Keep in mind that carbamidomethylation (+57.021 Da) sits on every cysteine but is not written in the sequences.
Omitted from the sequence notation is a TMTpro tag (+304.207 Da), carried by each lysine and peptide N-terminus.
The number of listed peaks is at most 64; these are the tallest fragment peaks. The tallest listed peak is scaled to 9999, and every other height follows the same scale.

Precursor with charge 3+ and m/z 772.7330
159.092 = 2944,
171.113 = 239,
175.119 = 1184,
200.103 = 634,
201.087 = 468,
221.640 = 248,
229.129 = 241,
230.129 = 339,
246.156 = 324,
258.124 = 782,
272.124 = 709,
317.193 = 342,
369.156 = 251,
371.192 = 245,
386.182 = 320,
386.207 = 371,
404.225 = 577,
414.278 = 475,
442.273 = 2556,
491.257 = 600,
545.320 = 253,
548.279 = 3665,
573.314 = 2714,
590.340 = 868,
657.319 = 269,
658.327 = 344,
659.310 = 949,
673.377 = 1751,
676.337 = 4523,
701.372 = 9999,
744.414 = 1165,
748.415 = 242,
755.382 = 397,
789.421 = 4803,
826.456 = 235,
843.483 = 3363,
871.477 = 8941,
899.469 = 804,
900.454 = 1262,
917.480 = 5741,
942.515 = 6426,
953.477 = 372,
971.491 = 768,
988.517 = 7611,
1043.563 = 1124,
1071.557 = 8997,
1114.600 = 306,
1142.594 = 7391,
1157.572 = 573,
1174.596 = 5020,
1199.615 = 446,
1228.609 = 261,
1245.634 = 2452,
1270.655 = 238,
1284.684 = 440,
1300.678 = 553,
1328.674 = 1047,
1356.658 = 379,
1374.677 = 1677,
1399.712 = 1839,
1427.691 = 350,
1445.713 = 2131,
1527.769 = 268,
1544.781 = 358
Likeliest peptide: HMQAVAEAWAQLQGSSAAR
Confidence in the match: 0.99
Modified residues: only the fixed ones
Formula: C93[13C]7H159N29[15N]2O30S
Calculated mass: 2315.1765 Da
Precursor error: +0.3 ppm
Intensity explained: 96%
Protein: Spectrin beta chain, non-erythrocytic 2 (Sptbn2, Q9QWN8)
Residues: 1881-1899
Taxon: Rattus norvegicus
Observed mass: 2315.177 Da
Order taken from the database: none
Peak annotations:
Imm-W 159.092
int AV 171.113
y1 175.119
int QA 200.103
int AE 201.087
b1^2 221.640
y2-NH3 229.129
int AW-CO 230.129
y2 246.156
int AW 258.124
int AEA 272.124
y3 317.193
int AVAE 371.192
int WAQ 386.182
y4 404.225
a1 414.278
b1 442.273
y5 491.257
a2 545.320
y6 548.279
b2 573.314
y7-H2O 658.327
y7-NH3 659.310
a3 673.377
y7 676.337
b3 701.372
b4-NH3 755.382
y8 789.421
a5 843.483
b5 871.477
y9-H2O 899.469
y9-NH3 900.454
y9 917.480
b6 942.515
y10-NH3 971.491
y10 988.517
a7 1043.563
b7 1071.557
a8 1114.600
b8 1142.594
y11-NH3 1157.572
y11 1174.596
y12-NH3 1228.609
y12 1245.634
a9 1300.678
b9 1328.674
y13-H2O 1356.658
y13 1374.677
b10 1399.712
y14-H2O 1427.691
y14 1445.713
b11 1527.769
y15 1544.781

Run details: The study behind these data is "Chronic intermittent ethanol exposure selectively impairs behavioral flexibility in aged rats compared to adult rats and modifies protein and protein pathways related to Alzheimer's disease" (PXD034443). The specimen is from Rattus norvegicus. Sample conditions: material: hippocampus; time: young adult (8 weeks old at start); tmt mix: ethanol gavage and water gavage rats; fraction: 14. Protease for the digest: trypsin. The mass spectrometer used for acquisition was Q Exactive HF.